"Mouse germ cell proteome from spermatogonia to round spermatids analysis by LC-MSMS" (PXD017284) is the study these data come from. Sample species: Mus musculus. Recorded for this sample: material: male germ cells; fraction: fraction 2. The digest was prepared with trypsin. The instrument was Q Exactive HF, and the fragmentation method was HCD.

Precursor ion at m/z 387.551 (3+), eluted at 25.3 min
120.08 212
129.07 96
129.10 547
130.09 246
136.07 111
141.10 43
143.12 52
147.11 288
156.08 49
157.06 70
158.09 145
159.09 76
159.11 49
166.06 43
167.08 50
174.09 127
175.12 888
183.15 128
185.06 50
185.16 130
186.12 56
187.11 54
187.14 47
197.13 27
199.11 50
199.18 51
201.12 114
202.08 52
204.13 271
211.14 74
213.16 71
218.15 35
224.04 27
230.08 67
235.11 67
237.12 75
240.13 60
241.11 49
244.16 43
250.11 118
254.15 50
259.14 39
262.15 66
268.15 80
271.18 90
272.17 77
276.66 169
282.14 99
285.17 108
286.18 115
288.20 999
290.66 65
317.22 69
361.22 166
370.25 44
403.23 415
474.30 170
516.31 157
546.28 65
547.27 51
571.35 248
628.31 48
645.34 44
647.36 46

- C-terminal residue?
  Arginine [R].

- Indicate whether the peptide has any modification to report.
  No reportable modification.

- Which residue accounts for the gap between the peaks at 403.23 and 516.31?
  The observed gap, 113.08, agrees with the residue mass of leucine or isoleucine (L/I), 113.08.

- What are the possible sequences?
  KKEQMIDLR
Match confidence: confident

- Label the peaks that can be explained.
  129.10 (b2(2+)), 158.09 (y1-NH3), 175.12 (y1), 259.14 (y6(3+)), 271.18 (y2-NH3), 288.20 (y2), 403.23 (y3), 516.31 (y4), 628.31 (b5-NH3), 645.34 (b5), 647.36 (y5)